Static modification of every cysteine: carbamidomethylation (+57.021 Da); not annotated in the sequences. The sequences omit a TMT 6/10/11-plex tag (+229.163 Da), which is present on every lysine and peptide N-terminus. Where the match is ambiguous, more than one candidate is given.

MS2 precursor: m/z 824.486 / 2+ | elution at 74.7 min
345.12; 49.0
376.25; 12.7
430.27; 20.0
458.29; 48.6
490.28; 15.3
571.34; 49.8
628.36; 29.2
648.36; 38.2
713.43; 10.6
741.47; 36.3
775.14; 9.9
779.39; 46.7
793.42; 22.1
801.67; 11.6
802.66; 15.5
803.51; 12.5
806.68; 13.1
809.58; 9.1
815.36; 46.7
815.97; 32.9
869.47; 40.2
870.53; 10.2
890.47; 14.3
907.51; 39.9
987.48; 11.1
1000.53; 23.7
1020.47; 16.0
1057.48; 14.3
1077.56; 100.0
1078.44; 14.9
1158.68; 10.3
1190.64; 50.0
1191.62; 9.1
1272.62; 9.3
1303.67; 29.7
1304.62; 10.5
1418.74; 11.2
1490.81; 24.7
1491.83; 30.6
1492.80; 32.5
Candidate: N[+0.9840]IIGLQMGTNK
Certainty: confident, 99%
Modifications: deamidation on N1
Calculated mass: 1646.9431 Da
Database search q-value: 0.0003
Explained peaks:
  376.25 y1
  490.28 y2
  648.36 y4
  779.39 y5
  907.51 y6
  1020.47 y7
  1077.56 y8
  1190.64 y9
  1303.67 y10
  345.12 b1
  458.29 b2
  571.34 b3
  628.36 b4
  741.47 b5
  869.47 b6
  1000.53 b7
  1057.48 b8
  1158.68 b9
  1272.62 b10
  890.47 y6-NH3
  430.27 a2
  713.43 a5
  815.36 precursor-H2O++
  870.53 b6 isotope
  1078.44 y8 isotope
  1191.62 y9 isotope
  1304.62 y10 isotope

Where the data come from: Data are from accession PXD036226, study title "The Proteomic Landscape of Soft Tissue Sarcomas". Sample source (organism): Homo sapiens. Conditions of this sample: material: formalin-fixed paraffin-embedded tumour tissue; clinical group: soft tissue sarcoma; mixed: 10 sarcoma patient samples plus pooled reference; fraction: high-pH fraction 04. The proteins underwent trypsin digestion. Fragmentation: CID; instrument: Orbitrap Fusion Lumos. Fragment tolerance: 0.5 m/z.